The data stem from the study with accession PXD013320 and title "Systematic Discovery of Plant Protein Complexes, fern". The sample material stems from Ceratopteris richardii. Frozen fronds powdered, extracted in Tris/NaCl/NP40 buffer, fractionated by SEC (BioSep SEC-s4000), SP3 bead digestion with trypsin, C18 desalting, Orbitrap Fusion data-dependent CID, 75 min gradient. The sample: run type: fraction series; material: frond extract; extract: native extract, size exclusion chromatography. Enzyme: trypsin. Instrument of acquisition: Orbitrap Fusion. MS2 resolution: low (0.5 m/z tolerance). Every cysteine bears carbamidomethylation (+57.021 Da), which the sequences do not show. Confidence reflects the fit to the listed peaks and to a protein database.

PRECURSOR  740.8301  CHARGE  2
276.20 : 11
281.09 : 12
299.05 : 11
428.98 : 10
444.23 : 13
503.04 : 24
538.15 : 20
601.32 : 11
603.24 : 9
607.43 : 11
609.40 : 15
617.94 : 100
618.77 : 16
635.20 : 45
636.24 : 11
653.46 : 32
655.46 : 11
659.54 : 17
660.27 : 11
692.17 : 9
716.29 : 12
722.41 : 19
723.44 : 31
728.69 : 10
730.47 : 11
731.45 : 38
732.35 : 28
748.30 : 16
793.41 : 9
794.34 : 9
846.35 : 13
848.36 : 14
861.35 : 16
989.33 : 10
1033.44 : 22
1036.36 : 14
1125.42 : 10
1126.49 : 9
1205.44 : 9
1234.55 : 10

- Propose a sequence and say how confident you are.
  FDANGDLIDEDTR [0.99]

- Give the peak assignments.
  276.20 = y2, 603.24 = b6-NH3, 635.20 = y5, 636.24 = y5 iso1, 716.29 = b7-NH3, 731.45 = precursor-H2O^2, 748.30 = y6, 846.35 = b8, 861.35 = y7, 1033.44 = y9, 1205.44 = b11

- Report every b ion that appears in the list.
  b8 and b11.